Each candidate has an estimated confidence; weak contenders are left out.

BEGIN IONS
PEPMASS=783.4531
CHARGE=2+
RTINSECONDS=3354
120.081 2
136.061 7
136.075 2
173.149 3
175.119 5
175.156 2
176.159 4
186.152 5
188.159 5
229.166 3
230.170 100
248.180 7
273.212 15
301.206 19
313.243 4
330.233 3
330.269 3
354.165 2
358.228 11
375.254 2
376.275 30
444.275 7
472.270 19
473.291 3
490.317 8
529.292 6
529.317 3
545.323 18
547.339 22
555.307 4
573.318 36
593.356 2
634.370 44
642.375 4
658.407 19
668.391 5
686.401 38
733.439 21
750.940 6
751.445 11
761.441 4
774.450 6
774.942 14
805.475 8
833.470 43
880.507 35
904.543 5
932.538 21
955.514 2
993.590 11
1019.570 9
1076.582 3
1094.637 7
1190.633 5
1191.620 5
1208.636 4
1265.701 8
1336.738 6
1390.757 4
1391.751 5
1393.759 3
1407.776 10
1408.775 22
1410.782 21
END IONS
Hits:
1. [TMT6plex]-AGNTIFVSGNK[TMT6plex] (very high, 99%)
Modifications: a TMT 6/10/11-plex tag on the N-terminus and a TMT 6/10/11-plex tag on K11; Molecular formula: C64[13C]8H118N16[15N]2O20; Monoisotopic mass: 1564.8979 Da; Precursor mass error: -4.0 ppm; Matched intensity: 77%; Backbone bonds with an ion: 10 of 10; Protein: Negative elongation factor E (Nelf-E, P92204); Location: 164-174; Protein's organism: Drosophila melanogaster; Neutral mass: 1564.892 Da; Order not shown by the fragments: none
Identified fragments: 376.28: y1; 490.32: y2; 547.34: y3; 634.37: y4; 733.44: y5; 880.51: y6; 993.59: y7; 1094.64: y8; 1265.70: y10; 301.21: b1; 358.23: b2; 472.27: b3; 573.32: b4; 686.40: b5; 833.47: b6; 932.54: b7; 1019.57: b8; 1076.58: b9; 1190.63: b10; 473.29: y2-NH3; 555.31: b4-H2O; 668.39: b5-H2O; 273.21: a1; 330.23: a2; 444.28: a3; 545.32: a4; 658.41: a5; 805.48: a6; 904.54: a7; 774.45: p-H2O(2+); 774.94: p-NH3(2+); 120.08: immonium F; 230.17: cleaved tag

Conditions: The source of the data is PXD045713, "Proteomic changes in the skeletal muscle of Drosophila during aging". The sample was obtained from Drosophila melanogaster. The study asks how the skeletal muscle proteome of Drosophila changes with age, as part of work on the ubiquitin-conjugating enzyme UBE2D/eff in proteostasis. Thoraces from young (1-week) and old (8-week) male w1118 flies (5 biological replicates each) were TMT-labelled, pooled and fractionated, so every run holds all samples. Sample conditions: run type: fraction series; strain: w1118; material: thorax (skeletal muscle), male; mixed conditions: age 1 week and 8 weeks; fraction: 2. The proteins underwent trypsin digestion. Note that the data were acquired on Orbitrap Fusion with HCD fragmentation.